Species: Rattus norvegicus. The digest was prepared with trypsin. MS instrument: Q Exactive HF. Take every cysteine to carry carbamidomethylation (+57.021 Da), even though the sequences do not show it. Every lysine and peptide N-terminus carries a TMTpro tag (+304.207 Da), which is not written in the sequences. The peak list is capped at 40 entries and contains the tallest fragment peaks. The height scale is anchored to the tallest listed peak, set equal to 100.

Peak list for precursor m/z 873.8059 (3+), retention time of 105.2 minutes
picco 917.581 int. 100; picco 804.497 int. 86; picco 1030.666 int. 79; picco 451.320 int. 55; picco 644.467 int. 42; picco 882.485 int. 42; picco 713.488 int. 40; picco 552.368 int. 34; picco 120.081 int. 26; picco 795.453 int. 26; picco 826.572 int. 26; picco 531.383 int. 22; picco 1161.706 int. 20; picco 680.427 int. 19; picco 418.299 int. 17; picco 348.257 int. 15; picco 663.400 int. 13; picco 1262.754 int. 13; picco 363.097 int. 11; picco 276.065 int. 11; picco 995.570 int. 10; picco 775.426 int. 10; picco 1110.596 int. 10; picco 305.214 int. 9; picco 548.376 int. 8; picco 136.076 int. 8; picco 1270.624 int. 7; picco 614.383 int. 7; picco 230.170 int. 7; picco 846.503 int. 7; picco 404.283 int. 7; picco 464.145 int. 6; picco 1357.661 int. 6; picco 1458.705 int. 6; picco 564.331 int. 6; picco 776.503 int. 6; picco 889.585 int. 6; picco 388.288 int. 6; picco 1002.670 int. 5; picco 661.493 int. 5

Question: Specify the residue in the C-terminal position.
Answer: K, that is, lysine.

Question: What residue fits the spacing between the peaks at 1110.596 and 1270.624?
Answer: Measured gap 160.028 versus residue mass 160.031: a match to cysteine (C) with carbamidomethylation.

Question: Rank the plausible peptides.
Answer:
#1 LLLCLLMTSCDLSDQTK | 0.99

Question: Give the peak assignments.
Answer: int CD (276.065), tag ion (305.214), int SCD (363.097), b1 (418.299), y1 (451.320), int TSCD (464.145), b2 (531.383), y2 (552.368), b3 (644.467), y3-17 (663.400), y3 (680.427), a4 (776.503), y4 (795.453), b4 (804.497), y5 (882.485), a5 (889.585), b5 (917.581), y6 (995.570), a6 (1002.670), b6 (1030.666), y7 (1110.596), b7 (1161.706), b8 (1262.754), y8 (1270.624), y9 (1357.661), y10 (1458.705)

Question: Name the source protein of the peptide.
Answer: cGMP-dependent 3',5'-cyclic phosphodiesterase (Pde2a, Q01062), residues 786 to 802.

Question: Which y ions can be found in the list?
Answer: y1, y2, y3, y4, y5, y6, y7, y8, y9 and y10.

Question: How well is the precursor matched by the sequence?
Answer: -0.8 ppm, based on a calculated m/z of 873.8066.

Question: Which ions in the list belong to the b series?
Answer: b1, b2, b3, b4, b5, b6, b7 and b8.